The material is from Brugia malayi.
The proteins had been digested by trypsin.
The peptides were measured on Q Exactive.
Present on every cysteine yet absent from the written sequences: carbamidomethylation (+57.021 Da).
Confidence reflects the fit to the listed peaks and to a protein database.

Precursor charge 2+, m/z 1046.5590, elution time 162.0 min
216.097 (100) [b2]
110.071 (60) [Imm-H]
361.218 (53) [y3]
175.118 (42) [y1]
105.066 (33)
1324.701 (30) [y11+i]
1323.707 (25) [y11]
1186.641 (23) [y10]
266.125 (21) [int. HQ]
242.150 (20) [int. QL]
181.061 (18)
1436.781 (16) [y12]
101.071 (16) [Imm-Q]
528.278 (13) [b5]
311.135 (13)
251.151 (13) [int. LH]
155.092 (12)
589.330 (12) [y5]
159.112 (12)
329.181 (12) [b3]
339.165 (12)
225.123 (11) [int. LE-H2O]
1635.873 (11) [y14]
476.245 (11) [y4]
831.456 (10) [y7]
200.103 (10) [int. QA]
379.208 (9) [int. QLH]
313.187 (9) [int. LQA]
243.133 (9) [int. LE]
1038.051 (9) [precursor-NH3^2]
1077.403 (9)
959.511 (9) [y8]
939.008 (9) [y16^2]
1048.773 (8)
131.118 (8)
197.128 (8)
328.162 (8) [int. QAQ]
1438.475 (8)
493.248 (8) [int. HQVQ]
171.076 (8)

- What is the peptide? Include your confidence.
  SQLQAQLHQVQLELDSVR (confidence 99%)

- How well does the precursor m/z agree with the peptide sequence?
  Error in ppm: -1.8 (calculated m/z 1046.5609).

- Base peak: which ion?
  m/z 216.097, ion b2, the first 2 residues (SQ), charge 1+.